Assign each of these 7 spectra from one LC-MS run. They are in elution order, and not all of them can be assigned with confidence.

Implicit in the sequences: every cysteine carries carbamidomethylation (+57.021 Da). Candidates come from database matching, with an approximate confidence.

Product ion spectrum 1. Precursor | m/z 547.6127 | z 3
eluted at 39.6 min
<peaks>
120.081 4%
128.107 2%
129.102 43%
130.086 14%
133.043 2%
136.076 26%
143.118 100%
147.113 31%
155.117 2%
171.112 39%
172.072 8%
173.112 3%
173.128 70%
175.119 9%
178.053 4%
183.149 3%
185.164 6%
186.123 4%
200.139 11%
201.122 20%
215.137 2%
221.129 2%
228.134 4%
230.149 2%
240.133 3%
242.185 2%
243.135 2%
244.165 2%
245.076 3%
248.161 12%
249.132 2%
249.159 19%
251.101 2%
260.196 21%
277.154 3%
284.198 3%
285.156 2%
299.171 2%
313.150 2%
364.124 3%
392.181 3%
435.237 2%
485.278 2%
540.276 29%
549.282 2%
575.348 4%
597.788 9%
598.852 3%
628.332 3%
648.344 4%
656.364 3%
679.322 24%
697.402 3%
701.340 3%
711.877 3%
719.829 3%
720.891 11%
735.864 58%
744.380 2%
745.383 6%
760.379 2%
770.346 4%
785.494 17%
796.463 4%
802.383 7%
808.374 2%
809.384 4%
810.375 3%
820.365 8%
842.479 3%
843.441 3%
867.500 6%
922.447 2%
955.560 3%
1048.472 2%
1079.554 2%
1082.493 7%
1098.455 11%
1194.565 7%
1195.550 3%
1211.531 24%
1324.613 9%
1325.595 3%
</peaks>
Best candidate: AVLYN(+0.98)YRQNQ(+0.98)ELK
Estimated confidence: 40%
Could also be: AVLYN(+0.98)YRQ(+0.98)NQELK 40%; AVLYN(+0.98)YRQN(+0.98)QELK 20%
The peaks do not settle the modification site.
Source protein: Complement C3 (C3, P01024)
Species: Homo sapiens
Interpreted peaks (best match): 129.102: y1-H2O | 130.086: y1-NH3 | 136.076: imm Y | 143.118: a2 | 147.113: y1 | 171.112: b2 | 215.137: int(EL-CO) | 242.185: y2-H2O | 243.135: int(EL) | 249.159: int(LY-CO) | 260.196: y2 | 277.154: int(LY) | 284.198: b3 | 392.181: int(LYN(+0.98)) | 540.276: y8²⁺ | 597.788: y9²⁺ | 679.322: y10²⁺ | 735.864: y11²⁺ | 760.379: y6 | 1079.554: y8 | 1194.565: y9

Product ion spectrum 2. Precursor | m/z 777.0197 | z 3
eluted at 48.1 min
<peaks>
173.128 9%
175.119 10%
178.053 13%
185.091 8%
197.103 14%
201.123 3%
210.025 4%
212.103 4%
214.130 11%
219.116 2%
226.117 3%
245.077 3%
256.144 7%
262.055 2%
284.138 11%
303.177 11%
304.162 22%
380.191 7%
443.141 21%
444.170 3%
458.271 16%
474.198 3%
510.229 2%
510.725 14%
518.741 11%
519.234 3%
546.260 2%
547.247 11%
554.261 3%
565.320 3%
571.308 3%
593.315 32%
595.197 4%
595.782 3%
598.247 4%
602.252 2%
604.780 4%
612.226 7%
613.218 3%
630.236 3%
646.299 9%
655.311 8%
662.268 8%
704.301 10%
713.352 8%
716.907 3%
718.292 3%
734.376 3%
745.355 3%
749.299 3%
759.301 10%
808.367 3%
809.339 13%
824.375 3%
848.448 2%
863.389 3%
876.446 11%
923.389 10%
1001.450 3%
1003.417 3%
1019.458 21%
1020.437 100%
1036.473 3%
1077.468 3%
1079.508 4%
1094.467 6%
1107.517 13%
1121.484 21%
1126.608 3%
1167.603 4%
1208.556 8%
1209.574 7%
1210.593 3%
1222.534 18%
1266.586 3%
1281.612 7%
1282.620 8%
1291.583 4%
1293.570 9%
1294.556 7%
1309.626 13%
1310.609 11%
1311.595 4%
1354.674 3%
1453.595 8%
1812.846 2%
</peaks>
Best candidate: GRPGPQPWCATTPNFDQDQ(+0.98)R
Estimated confidence: 65%
Could also be: GRPGPQPWCATTPNFDQ(+0.98)DQR 30%
The peaks do not settle the modification site.
Source protein: Coagulation factor XII (F12, P00748)
Species: Homo sapiens
Interpreted peaks (best match): 175.119: y1 | 197.103: b2-NH3 | 212.103: int(PN) | 214.130: b2 | 226.117: int(PQ) | 245.077: int(DQ(+0.98)) | 256.144: int(PW-CO) | 284.138: int(PW) | 304.162: y2 | 380.191: int(PGPQ) | 444.170: int(PWC) | 474.198: int(PNFD) | 510.229: b9-NH3²⁺ | 510.725: y8²⁺ | 518.741: b9²⁺ | 547.247: y4 | 554.261: b10²⁺ | 565.320: a6 | 593.315: b6 | 595.782: b11-H2O²⁺ | 602.252: int(PNFDQ) | 604.780: b11²⁺ | 646.299: b12-H2O²⁺ | 655.311: b12²⁺ | 662.268: y5 | 718.292: y12-H2O²⁺ | 809.339: y6 | 848.448: a8 | 876.446: b8 | 923.389: y7 | 1003.417: y8-NH3 | 1019.458: b9-NH3 | 1020.437: y8 | 1036.473: b9 | 1107.517: b10 | 1121.484: y9 | 1208.556: b11 | 1222.534: y10 | 1281.612: a12 | 1282.620: a12 M+1 | 1291.583: b12-H2O | 1293.570: y11 | 1309.626: b12 | 1453.595: y12

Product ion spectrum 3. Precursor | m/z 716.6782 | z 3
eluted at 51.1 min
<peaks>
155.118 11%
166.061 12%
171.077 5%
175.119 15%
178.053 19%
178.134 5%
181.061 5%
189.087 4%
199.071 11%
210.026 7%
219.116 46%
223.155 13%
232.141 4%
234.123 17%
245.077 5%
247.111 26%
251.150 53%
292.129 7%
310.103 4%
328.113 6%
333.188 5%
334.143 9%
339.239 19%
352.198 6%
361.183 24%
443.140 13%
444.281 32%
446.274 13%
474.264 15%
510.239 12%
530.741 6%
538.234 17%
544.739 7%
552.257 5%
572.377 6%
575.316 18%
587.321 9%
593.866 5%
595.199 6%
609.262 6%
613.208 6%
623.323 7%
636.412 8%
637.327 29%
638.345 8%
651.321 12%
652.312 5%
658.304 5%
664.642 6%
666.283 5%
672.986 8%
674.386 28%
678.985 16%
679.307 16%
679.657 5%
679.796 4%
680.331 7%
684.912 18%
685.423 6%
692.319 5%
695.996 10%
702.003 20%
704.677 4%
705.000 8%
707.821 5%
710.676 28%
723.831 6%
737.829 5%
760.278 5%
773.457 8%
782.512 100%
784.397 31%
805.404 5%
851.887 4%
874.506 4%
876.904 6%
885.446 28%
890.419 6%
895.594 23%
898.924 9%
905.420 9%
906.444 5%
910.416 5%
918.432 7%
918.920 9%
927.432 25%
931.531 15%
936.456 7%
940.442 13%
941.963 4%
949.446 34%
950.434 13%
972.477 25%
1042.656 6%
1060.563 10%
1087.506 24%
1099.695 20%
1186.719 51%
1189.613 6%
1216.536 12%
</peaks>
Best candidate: LHTEAQIQEEGTVVELTGR with a calcium ion in place of two protons (+37.947 Da); the site is not settled
Estimated confidence: 90%
Source protein: Alpha-2-macroglobulin (A2M, P01023)
Species: Homo sapiens
Interpreted peaks: 175.119: y1 | 223.155: a2 | 232.141: y2 | 251.150: b2 | 333.188: y3 | 352.198: b3 | 446.274: y4 | 544.739: b9²⁺ | 575.316: y5 | 609.262: b10²⁺ | 674.386: y6 | 678.985: y18³⁺ | 680.331: b6 | 710.676: precursor-H2O³⁺ | 737.829: b13²⁺ | 773.457: y7 | 851.887: b15²⁺ | 874.506: y8 | 890.419: y16-NH3²⁺ | 898.924: y16²⁺ | 931.531: y9 | 940.442: y17-H2O²⁺ | 949.446: y17²⁺ | 950.434: b17-NH3²⁺ | 1060.563: y10

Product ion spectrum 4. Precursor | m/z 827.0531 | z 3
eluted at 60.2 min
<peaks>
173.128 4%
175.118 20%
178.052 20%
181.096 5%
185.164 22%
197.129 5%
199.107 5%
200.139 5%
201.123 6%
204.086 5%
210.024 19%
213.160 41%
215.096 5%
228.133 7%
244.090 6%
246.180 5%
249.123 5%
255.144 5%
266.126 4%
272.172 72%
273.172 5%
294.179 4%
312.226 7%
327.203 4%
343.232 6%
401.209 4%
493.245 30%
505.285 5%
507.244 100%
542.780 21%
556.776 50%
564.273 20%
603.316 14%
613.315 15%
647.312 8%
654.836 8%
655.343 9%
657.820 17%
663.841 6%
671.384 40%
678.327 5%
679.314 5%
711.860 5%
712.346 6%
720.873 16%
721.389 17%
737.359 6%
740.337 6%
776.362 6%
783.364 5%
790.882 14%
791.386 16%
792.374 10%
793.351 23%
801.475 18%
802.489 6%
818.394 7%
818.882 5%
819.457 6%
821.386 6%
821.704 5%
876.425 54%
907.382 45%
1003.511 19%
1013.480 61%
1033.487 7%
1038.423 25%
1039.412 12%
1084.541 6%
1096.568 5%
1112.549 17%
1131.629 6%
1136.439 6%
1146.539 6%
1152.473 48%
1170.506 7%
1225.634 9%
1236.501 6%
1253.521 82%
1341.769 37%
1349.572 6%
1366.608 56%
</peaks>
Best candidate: DQTIRFDHVITNMNN(+0.98)NYEPR with an M+1 precursor
Estimated confidence: 90%
Source protein: Complement C1q subcomponent subunit B (C1QB, P02746)
Species: Homo sapiens
Interpreted peaks: 175.118: y1 | 185.164: int(VI-CO) | 213.160: int(VI) | 244.090: b2 | 255.144: y2-NH3 | 272.172: y2 | 401.209: y3 | 507.244: b8²⁺ | 556.776: b9²⁺ | 564.273: y4 | 613.315: b10²⁺ | 654.836: b11-H2O²⁺ | 655.343: b11-H2O²⁺ M+1 | 663.841: b11²⁺ | 678.327: y5 | 711.860: b12-H2O²⁺ | 712.346: b12-NH3²⁺ | 720.873: b12²⁺ | 793.351: y6 | 876.425: b7 | 907.382: y7 | 1013.480: b8 | 1038.423: y8 | 1112.549: b9 | 1152.473: y9 | 1225.634: b10 | 1236.501: y10-NH3 | 1253.521: y10 | 1349.572: y11-NH3 | 1366.608: y11

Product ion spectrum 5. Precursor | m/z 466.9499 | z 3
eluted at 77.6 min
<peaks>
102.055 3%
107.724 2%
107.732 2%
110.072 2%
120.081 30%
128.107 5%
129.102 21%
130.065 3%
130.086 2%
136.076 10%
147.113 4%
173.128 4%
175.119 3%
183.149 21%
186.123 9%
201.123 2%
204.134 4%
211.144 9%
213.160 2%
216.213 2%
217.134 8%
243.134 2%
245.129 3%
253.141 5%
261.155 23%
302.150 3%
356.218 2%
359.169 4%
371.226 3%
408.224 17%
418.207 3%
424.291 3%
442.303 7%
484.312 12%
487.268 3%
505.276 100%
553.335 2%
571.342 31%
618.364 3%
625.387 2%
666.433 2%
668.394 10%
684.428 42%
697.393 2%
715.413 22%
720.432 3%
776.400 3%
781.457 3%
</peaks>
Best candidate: SLKIEIPLPFGGK
Estimated confidence: 99%
Source protein: Apolipoprotein B-100 (APOB, P04114)
Species: Homo sapiens
Interpreted peaks: 102.055: imm E | 120.081: imm F | 129.102: y1-H2O | 130.086: y1-NH3 | 147.113: y1 | 173.128: a2 | 183.149: int(IP-CO) | 186.123: y2-H2O | 201.123: b2 | 204.134: y2 | 211.144: int(IP) | 217.134: int(PF-CO) | 243.134: int(IE) | 245.129: int(PF) | 253.141: y5²⁺ | 261.155: y3 | 302.150: int(PFG) | 356.218: int(IEI) | 359.169: int(PFGG) | 371.226: int(KIE) | 408.224: y4 | 424.291: b4-H2O | 442.303: b4 | 484.312: int(LKIE) | 505.276: y5 | 553.335: b5-H2O | 571.342: b5 | 618.364: y6 | 684.428: b6 | 715.413: y7

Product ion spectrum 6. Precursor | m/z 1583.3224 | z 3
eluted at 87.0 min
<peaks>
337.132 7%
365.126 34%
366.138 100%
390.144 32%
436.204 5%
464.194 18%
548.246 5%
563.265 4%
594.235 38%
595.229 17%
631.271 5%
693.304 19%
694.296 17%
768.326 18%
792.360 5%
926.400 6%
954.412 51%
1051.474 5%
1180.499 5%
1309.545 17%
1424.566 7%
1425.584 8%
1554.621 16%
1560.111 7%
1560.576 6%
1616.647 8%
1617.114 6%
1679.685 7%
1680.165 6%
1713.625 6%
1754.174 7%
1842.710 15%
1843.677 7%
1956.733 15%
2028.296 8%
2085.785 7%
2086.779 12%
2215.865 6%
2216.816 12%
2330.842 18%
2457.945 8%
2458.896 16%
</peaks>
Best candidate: no confident match

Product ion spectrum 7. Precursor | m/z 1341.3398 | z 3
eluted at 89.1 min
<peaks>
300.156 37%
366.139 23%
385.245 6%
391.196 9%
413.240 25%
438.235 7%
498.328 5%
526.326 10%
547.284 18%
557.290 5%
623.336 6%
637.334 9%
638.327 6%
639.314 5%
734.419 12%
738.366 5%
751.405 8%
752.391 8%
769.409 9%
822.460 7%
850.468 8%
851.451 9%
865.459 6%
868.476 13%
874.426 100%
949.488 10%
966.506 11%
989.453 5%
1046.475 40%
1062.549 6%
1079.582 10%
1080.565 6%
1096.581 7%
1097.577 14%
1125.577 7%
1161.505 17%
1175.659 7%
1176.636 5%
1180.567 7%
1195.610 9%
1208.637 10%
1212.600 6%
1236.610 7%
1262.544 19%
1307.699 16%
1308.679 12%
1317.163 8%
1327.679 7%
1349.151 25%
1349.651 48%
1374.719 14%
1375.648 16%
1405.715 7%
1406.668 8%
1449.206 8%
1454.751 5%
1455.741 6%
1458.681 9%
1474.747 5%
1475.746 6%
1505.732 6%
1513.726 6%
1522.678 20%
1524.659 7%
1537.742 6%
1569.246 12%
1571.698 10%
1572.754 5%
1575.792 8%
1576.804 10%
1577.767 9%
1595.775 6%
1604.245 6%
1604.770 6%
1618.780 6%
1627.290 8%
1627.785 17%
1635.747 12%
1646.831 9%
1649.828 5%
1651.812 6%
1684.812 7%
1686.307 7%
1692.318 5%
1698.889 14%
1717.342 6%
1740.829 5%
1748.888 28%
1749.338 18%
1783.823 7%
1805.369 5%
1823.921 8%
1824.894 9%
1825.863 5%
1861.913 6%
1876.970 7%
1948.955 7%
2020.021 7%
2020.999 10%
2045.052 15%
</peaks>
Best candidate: GIEILNQ(+0.98)VQESLPELSNHASILIM(+15.99)LTDGDPTEGVTDR
Estimated confidence: 50%
Could also be: GIEILN(+0.98)QVQESLPELSNHASILIM(+15.99)LTDGDPTEGVTDR 50%
The peaks do not settle the modification site.
Source protein: Inter-alpha-trypsin inhibitor heavy chain H1 (ITIH1, P19827)
Species: Homo sapiens
Interpreted peaks (best match): 300.156: b3 | 385.245: a4 | 391.196: y3 | 413.240: b4 | 498.328: a5 | 526.326: b5 | 547.284: y5 | 623.336: b6-NH3 | 751.405: b7-H2O | 752.391: b7-NH3 | 769.409: b7 | 850.468: b8-H2O | 851.451: b8-NH3 | 868.476: b8 | 874.426: y8 | 989.453: y9 | 1046.475: y10 | 1097.577: a10 | 1125.577: b10 | 1161.505: y11 | 1212.600: b11 | 1262.544: y12 | 1307.699: b12-H2O | 1308.679: b12-NH3 | 1317.163: y25-CH4SO²⁺ | 1349.151: y25²⁺ | 1349.651: y25²⁺ M+1 | 1375.648: y13 | 1405.715: y26²⁺ | 1449.206: y27²⁺ | 1513.726: y28²⁺ | 1522.678: y14 | 1569.246: y29-NH3²⁺ | 1577.767: y29²⁺ | 1618.780: y30-NH3²⁺ | 1627.290: y30²⁺ | 1627.785: y30²⁺ M+1 | 1635.747: y15 | 1805.369: y33²⁺ | 1861.913: y17 | 1948.955: y18 | 2020.021: y19

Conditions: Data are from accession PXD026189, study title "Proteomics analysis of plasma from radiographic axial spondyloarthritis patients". The analysed material came from Homo sapiens. Sample conditions: material: depleted plasma; treatment: adalimumab; clinical group: axial spondyloarthritis, non-responder. Peptides were produced with trypsin as the protease. MS/MS acquired on Q Exactive HF.